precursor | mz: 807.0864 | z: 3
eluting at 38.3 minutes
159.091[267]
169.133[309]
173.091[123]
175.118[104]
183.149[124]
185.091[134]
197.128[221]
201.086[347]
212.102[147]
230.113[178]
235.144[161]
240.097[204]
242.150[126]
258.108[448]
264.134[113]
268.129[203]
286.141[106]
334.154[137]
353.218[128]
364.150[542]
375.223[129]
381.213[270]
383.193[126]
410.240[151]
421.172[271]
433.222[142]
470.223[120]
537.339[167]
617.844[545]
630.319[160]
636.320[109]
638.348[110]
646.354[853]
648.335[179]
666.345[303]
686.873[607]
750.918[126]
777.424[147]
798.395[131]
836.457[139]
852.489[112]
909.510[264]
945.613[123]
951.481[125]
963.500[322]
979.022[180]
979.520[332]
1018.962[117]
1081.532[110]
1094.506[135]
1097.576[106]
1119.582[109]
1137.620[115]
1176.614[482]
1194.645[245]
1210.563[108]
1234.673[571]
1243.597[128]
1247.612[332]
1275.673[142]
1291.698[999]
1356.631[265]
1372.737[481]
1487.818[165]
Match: AEYVPSTPSPVPPSTPLLSAH[Carbamidomethyl]SK
Est. probability: 0.35
Also possible: another sequence or form (0.65)
Neutral mass: 2418.237 Da
Interpreted peaks:
173.091  a2
201.086  b2
268.129  PST-H2O internal
286.141  PST internal
364.150  b3
381.213  PSPV internal
383.193  PSTP internal
470.223  PSTPS internal
646.354  y12^2+
836.457  y16^2+
909.510  y8
979.022  y19^2+
979.520  y19^2+ isotope
1194.645  y11
1291.698  y12
1487.818  y14

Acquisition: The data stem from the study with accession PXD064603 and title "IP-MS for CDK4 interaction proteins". Sample source (organism): Homo sapiens. Flag immunoprecipitation-mass spectrometry was used to find proteins that interact with CDK4, seeking deubiquitinases that control CDK4 stability. HEK-293T cells were transfected with Flag-tagged CDK4 or an empty Flag vector and the anti-Flag pull-downs were compared. The sample: strain: HEK-293T; material: cells; genotype: Flag empty vector; treatment: anti-Flag immunoprecipitation; time: 48 h after transfection; extract: Flag M2-agarose pull-down, SDS-PAGE. The peptides result from digestion with trypsin. How were the spectra acquired? On Orbitrap Fusion Lumos, using HCD.